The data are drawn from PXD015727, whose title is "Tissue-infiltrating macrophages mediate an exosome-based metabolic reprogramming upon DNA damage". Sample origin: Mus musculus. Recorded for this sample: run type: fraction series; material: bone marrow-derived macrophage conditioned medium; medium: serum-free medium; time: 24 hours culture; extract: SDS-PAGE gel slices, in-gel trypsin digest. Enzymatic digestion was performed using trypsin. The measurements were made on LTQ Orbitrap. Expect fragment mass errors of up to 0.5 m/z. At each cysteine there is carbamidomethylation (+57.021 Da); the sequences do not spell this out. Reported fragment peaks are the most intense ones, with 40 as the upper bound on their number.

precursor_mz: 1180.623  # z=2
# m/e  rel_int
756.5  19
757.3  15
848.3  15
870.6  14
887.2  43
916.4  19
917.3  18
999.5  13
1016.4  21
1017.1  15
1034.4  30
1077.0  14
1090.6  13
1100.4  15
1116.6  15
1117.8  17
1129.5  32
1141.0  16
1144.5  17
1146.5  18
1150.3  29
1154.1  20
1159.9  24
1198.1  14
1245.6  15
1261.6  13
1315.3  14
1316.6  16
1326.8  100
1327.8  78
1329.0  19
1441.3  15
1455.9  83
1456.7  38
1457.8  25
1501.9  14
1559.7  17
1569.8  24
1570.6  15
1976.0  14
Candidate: SVNQESFIEPLAETITDVLVR (confidence 0.90)
Chemical formula: C104H170N26O36 | Theoretical neutral mass: 2359.2271 Da | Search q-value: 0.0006 | Protein: Induced myeloid leukemia cell differentiation protein Mcl-1 homolog (Mcl1, P97287) | Location: 261-281 | Protein's organism: Mus musculus | Residues the ladder does not order: S1-I8, P10-L11, A12-E13, T14-R21
Fragment assignments: 916.4 y8; 1116.6 y10; 1326.8 y12; 1455.9 y13; 1034.4 b9; 1016.4 b9-H2O; 1327.8 y12 iso1; 1456.7 y13 iso1